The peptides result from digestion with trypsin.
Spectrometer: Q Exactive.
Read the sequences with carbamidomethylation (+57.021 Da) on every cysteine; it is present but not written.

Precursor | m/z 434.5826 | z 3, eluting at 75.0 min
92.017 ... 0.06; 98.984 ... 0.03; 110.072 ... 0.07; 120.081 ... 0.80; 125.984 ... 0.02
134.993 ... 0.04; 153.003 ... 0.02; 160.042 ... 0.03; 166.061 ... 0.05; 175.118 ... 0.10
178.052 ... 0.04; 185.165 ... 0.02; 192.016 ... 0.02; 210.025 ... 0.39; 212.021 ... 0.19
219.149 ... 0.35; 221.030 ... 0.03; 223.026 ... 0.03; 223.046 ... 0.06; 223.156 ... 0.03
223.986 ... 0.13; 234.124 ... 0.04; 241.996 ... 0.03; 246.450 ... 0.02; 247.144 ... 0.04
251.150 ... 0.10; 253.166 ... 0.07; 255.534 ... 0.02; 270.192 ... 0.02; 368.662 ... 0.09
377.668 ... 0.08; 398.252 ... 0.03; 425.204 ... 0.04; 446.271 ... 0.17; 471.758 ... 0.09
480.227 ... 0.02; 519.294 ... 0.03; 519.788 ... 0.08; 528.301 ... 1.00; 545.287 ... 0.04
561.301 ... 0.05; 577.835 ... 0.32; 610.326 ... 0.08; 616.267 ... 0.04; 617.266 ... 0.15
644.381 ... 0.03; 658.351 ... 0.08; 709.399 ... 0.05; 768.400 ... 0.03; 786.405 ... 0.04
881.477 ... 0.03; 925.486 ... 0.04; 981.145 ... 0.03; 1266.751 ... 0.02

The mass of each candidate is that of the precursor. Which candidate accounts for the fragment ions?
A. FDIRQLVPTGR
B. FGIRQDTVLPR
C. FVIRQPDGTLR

Final answer: C, FVIRQPDGTLR.

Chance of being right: 0.99
Matched peaks: 120.081 = immonium F, 175.118 = y1, 219.149 = a2, 247.144 = b2, 270.192 = y2-H2O, 398.252 = int. IRQ, 446.271 = y4, 471.758 = y8²⁺, 519.294 = y9-H2O²⁺, 519.788 = y9-NH3²⁺, 528.301 = y9²⁺, 561.301 = y5, 577.835 = y10²⁺, 644.381 = b5, 658.351 = y6, 768.400 = y7-H2O, 786.405 = y7, 925.486 = y8-NH3